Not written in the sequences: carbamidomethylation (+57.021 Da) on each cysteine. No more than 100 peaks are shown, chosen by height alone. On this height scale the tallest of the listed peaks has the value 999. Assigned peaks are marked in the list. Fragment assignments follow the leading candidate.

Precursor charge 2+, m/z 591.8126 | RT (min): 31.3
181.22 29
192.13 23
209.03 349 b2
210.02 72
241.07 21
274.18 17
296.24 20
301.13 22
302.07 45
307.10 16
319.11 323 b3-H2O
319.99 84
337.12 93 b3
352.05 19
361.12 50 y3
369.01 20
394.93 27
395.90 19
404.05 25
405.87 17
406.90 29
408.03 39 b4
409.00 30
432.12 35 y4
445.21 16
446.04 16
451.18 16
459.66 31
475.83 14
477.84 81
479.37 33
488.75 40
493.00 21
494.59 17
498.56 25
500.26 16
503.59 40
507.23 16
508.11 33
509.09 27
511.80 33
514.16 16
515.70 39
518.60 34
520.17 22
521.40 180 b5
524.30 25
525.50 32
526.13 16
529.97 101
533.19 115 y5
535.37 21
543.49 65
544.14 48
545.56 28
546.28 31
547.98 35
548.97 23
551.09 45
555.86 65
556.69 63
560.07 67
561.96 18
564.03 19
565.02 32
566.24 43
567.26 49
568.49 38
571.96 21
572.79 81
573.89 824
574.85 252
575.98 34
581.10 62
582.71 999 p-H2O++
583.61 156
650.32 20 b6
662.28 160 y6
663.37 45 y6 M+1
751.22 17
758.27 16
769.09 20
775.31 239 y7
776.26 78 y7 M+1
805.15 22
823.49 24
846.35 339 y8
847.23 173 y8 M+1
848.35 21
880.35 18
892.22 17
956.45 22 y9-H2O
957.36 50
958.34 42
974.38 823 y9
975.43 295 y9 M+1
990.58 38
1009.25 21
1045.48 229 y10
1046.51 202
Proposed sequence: HAQAIETASVR (confidence 0.99)
Mods: none
Chemical formula: C49H83N17O17
Calculated mass: 1181.6153 Da
Error: -3.9 ppm
Intensity explained: 54%
Precursor neutral mass: 1181.611 Da
Residues the ladder does not order: S9-R11

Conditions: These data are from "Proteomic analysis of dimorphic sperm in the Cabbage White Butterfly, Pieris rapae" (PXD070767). Material from Pieris rapae rapae was analysed. The sample: health: wild-caught adult male. The proteins were cleaved with trypsin. Measured on Orbitrap Fusion Lumos (CID). Fragment masses are of low resolution, good to about 0.5 m/z.